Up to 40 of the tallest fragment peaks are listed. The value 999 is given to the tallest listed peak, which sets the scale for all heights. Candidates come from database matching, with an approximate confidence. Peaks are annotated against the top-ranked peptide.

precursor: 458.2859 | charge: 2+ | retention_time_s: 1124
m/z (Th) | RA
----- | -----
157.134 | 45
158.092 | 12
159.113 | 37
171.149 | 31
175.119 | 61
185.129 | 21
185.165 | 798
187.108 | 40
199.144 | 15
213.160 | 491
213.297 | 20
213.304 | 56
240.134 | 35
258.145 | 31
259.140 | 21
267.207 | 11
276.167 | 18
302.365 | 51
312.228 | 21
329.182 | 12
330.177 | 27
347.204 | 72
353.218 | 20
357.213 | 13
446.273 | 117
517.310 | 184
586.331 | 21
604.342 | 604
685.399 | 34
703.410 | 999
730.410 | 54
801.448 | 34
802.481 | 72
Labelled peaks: y1-NH3 at 158.092; int. VS-CO at 159.113; int. VV-CO at 171.149; y1 at 175.119; a2 at 185.165; int. VS at 187.108; int. VV at 199.144; b2 at 213.160; int. VSA-H2O at 240.134; int. VSA at 258.145; y2-NH3 at 259.140; y2 at 276.167; b3 at 312.228; int. SAVA at 329.182; y3-NH3 at 330.177; y3 at 347.204; int. VVSA at 357.213; y4 at 446.273; y5 at 517.310; y6-H2O at 586.331; y6 at 604.342; y7-H2O at 685.399; y7 at 703.410; y8 at 802.481
Proposed peptides:
  LVVSAVATR - 0.99
Formula: C40H74N12O12
Error: +2.5 ppm
Matched intensity: 92%
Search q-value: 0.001
Neutral mass: 914.557 Da

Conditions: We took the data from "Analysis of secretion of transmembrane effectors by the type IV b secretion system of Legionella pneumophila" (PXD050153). Derived from Legionella pneumophila. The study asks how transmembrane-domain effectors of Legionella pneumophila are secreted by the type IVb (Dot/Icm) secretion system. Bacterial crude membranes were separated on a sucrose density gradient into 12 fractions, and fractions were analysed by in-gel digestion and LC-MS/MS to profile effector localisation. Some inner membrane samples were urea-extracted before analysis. Enzymatic digestion was performed using trypsin. Acquisition details: instrument Q Exactive, fragmentation HCD.